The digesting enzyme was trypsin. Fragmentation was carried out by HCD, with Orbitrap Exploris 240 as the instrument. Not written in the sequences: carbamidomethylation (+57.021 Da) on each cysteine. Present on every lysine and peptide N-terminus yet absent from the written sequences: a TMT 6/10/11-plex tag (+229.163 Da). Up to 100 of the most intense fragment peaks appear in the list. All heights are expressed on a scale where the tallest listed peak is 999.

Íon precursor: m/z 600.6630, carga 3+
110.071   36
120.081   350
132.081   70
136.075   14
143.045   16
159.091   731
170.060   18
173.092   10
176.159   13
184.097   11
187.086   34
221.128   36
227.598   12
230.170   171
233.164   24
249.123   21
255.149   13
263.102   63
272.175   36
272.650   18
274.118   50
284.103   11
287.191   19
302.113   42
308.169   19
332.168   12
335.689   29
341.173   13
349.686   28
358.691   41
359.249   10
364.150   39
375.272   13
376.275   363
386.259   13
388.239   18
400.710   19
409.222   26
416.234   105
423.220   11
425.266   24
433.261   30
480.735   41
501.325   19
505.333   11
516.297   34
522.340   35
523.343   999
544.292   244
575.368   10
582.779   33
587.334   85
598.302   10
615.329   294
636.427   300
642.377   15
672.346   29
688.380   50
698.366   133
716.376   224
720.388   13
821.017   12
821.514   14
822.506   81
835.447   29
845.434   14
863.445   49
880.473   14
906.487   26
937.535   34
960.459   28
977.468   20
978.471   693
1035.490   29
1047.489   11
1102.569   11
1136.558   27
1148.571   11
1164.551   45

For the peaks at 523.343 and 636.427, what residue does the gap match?
That is a gap of 113.084, so it matches leucine or isoleucine (L/I) (residue mass 113.084).

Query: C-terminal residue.
It is lysine (K).

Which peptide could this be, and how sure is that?
GEQATFDWLFK, probability 0.99

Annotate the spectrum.
imm(F) 120.08
imm(W) 159.09
int(AT) 173.09
int(TF-CO) 221.13
cleaved tag 230.17
int(TF) 249.12
int(FD) 263.10
int(DW-CO) 274.12
b_1 287.19
int(DW) 302.11
y_1-NH3 359.25
int(TFD) 364.15
y_1 376.28
a_2 388.24
b_2 416.23
y_2-H2O 505.33
a_3 516.30
y_2 523.34
b_3 544.29
a_4 587.33
b_4-NH3 598.30
b_4 615.33
y_3 636.43
a_5 688.38
b_5-H2O 698.37
b_5 716.38
y_4 822.51
a_6 835.45
b_6-H2O 845.43
b_6 863.45
y_5 937.54
b_7-H2O 960.46
b_7 978.47
a_8 1136.56
b_8 1164.55